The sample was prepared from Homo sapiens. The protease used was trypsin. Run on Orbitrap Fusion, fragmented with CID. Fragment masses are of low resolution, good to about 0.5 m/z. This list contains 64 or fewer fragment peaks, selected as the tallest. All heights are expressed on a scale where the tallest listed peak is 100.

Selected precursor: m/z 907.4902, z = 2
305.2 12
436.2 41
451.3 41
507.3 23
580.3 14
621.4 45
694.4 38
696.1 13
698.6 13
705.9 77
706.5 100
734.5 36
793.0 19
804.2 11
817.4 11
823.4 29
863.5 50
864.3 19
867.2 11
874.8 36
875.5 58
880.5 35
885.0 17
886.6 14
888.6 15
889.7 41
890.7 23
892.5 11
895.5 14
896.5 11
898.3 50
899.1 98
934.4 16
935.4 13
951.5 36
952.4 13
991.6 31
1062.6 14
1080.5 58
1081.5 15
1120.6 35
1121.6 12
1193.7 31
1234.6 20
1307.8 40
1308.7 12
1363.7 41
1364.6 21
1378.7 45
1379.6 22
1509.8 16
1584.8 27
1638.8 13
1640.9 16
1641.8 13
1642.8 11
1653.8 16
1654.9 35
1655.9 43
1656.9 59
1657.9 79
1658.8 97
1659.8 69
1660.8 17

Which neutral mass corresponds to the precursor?
Applying (m/z − 1.00728) × 2 yields 1812.966 Da.

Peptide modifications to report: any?
Yes, specifically a TMTpro tag on the N-terminus and a TMTpro tag on K10.

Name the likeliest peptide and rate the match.
[+304.2071]-MANIEQENEK[+304.2071] (0.99)

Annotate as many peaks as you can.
[(436.2, "b1"), (451.3, "y1"), (507.3, "b2"), (580.3, "y2"), (621.4, "b3"), (694.4, "y3"), (734.5, "b4"), (823.4, "y4"), (863.5, "b5"), (864.3, "b5 isotope"), (898.3, "parent-H2O^2+"), (934.4, "y5-NH3"), (951.5, "y5"), (952.4, "y5 isotope"), (991.6, "b6"), (1062.6, "y6-H2O"), (1080.5, "y6"), (1081.5, "y6 isotope"), (1120.6, "b7"), (1121.6, "b7 isotope"), (1193.7, "y7"), (1234.6, "b8"), (1307.8, "y8"), (1308.7, "y8 isotope"), (1363.7, "b9"), (1364.6, "b9 isotope"), (1378.7, "y9"), (1379.6, "y9 isotope")]

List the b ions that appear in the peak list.
b1, b2, b3, b4, b5, b6, b7, b8 and b9.

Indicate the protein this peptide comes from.
Centrosomal protein of 290 kDa (CEP290, O15078), residues 2163 to 2172.